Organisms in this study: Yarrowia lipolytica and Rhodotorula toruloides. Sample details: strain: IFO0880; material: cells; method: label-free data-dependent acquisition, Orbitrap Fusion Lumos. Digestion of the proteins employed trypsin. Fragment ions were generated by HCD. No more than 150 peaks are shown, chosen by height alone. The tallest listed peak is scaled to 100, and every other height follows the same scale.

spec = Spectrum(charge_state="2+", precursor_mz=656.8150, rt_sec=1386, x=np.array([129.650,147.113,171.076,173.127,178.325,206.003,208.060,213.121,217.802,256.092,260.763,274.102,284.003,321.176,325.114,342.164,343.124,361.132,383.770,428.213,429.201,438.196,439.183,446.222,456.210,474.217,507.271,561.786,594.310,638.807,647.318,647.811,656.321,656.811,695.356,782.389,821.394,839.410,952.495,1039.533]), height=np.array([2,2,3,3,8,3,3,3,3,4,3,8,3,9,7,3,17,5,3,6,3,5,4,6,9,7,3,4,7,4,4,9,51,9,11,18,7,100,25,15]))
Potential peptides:
- GDTSLGSTSSVSSK - secure
Modified residues: none; Monoisotopic mass: 1311.6154 Da; Matched intensity: 69%; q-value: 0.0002; Precursor neutral mass: 1311.615 Da
Ions assigned:
m/z 147.113: y1
m/z 256.092: b3-H2O
m/z 274.102: b3
m/z 321.176: y3
m/z 343.124: b4-H2O
m/z 361.132: b4
m/z 446.222: a5
m/z 456.210: b5-H2O
m/z 474.217: b5
m/z 507.271: y5
m/z 561.786: y12-H2O(2+)
m/z 594.310: y6
m/z 647.811: precursor-H2O(2+)
m/z 656.811: precursor(2+)
m/z 695.356: y7
m/z 782.389: y8
m/z 821.394: y9-H2O
m/z 839.410: y9
m/z 952.495: y10
m/z 1039.533: y11